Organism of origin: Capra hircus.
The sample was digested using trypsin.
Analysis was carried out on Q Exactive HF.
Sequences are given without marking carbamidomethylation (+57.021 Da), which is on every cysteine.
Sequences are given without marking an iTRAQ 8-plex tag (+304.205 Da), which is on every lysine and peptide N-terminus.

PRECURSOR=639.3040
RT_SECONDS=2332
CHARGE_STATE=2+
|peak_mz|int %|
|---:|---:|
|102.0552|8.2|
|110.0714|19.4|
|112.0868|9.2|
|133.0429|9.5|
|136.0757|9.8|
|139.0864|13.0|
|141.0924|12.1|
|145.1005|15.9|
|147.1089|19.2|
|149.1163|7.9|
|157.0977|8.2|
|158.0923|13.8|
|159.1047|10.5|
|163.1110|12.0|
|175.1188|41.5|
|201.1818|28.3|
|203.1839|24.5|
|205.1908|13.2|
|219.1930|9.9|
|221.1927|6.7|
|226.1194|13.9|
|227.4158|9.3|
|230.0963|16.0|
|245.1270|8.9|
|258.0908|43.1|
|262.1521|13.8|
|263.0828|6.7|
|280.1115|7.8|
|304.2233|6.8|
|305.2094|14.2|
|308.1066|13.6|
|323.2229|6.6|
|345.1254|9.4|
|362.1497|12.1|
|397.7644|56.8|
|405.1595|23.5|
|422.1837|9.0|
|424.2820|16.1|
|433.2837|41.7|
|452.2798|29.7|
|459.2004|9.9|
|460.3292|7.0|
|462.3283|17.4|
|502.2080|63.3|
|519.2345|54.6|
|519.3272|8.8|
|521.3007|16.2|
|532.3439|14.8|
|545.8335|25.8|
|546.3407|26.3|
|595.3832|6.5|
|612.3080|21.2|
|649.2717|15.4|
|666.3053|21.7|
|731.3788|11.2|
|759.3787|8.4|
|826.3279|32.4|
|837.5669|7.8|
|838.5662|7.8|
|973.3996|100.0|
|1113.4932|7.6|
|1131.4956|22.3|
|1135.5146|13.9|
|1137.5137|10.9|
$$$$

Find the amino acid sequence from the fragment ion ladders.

The precursor at m/z 639.3040 with charge 2+ has a neutral mass of 1276.593 Da.

y ions in order from the C-terminus, measured from water plus a proton (19.018):
y1 175.1188: +156.1010 = R
y2 262.1521: +87.0333 = S
y3 422.1837: +160.0316 = C(+57.02)
y4 519.2345: +97.0508 = P
y5 666.3053: +147.0708 = F
y6 826.3279: +160.0226 = C(+57.02)
Interval from the last y ion to the full peptide (MH+): 451.27 = F with the terminal +304.21

b series, N-terminal end first, starting from the mass of a proton (1.007):
b1 452.2798: +451.2725 = F with the terminal +304.21
b2 612.3080: +160.0282 = C(+57.02)
b3 759.3787: +147.0707 = F

Match = FCFPCSR, mass (calc.) = 1276.600 Da.

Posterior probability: 99%
Peak annotations: [(112.0868, "immonium R-NH3"), (133.0429, "immonium C(cam)"), (158.0923, "y1-NH3+"), (175.1188, "y1+"), (245.1270, "y2-NH3+"), (262.1521, "y2+"), (345.1254, "PCS internal"), (405.1595, "y3-NH3+"), (422.1837, "y3+"), (424.2820, "a1+"), (452.2798, "b1+"), (502.2080, "y4-NH3+"), (519.2345, "y4+"), (612.3080, "b2+"), (649.2717, "y5-NH3+"), (666.3053, "y5+"), (731.3788, "a3+"), (759.3787, "b3+"), (826.3279, "y6+")]